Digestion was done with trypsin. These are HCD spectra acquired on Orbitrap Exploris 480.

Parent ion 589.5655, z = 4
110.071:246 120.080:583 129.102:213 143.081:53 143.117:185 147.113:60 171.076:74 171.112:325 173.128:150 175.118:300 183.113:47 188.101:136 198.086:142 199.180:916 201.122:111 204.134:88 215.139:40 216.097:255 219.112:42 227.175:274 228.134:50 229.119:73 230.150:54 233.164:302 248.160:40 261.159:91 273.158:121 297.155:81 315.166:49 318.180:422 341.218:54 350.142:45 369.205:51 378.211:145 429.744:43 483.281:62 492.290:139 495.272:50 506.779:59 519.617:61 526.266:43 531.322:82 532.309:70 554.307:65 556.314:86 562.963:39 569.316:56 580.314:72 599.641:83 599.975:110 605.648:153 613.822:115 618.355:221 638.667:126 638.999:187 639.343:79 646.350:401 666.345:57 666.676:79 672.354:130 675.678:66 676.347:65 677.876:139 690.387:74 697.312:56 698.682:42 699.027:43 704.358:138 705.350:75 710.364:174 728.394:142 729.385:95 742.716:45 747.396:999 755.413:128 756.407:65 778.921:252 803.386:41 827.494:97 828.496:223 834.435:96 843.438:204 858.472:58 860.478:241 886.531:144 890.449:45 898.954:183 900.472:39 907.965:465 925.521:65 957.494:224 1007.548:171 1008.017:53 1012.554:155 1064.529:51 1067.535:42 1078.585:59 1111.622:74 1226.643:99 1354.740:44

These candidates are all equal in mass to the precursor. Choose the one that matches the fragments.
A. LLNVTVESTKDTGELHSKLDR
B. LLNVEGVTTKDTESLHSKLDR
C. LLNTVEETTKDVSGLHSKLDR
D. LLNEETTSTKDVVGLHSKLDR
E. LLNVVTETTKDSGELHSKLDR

C, sequence LLNTVEETTKDVSGLHSKLDR.

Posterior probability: 0.99
Ion assignments: 110.07 imm. H | 175.12 y1 | 199.18 a2 | 227.18 b2 | 297.16 int. NTV-H2O | 315.17 int. NTV | 341.22 b3 | 369.21 y6-H2O++ | 378.21 y6++ | 506.78 y9++ | 519.62 y14+++ | 531.32 y4 | 556.31 y10++ | 605.65 y16+++ | 613.82 y11++ | 618.36 y5 | 638.67 y17+++ | 639.00 y17+++ isotope | 672.35 b12++ | 677.88 y12++ | 710.36 y19+++ | 728.39 y13++ | 755.41 y6 | 778.92 y14++ | 834.44 y15-H2O++ | 843.44 y15++ | 898.95 y16-H2O++ | 900.47 b8 | 907.97 y16++ | 925.52 y8 | 957.49 y17++ | 1008.02 y18++ | 1012.55 y9 | 1111.62 y10 | 1226.64 y11 | 1354.74 y12
Likely co-fragmented peptide: VAFITGGGTGLGK, charge 2, m/z 589.33; its peaks: 147.11 y1 | 171.11 b2 | 204.13 y2 | 318.18 b3 | 532.31 b5 | 646.35 b7 | 747.40 y9 | 860.48 y10 | 1007.55 y11 | 1078.59 y12